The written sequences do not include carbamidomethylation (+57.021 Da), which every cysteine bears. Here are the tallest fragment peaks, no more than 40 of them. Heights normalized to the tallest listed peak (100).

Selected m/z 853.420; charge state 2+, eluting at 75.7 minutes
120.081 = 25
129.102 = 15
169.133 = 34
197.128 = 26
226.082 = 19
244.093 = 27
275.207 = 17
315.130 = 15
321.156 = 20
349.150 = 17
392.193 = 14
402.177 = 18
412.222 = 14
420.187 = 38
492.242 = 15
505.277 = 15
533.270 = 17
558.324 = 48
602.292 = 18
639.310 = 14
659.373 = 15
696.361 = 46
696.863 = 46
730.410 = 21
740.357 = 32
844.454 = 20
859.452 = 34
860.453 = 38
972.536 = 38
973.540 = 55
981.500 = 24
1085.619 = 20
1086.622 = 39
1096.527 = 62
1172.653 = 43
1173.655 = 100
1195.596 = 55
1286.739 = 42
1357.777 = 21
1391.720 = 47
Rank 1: ENAPVVDQLTFSTER
Chance of being right: 99%
Close rivals: none in contention
Modified residues: none | Calculated mass: 1704.8319 Da | Matched intensity: 35% | Backbone bonds with an ion: 8 of 14 | Observed mass: 1704.825 Da
Ions assigned: y4 492.24; y5 639.31; y6 740.36; y8 981.50; y9 1096.53; y10 1195.60; y12 1391.72; y12++ 696.36; b2 244.09; b3 315.13; b2-H2O 226.08; immonium F 120.08; y12++ isotope 696.86

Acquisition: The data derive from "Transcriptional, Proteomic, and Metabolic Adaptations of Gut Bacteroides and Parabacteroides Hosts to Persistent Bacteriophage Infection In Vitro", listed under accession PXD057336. Digestion enzyme: trypsin. For these measurements the instrument was Orbitrap Exploris 480 and fragmentation was done by HCD.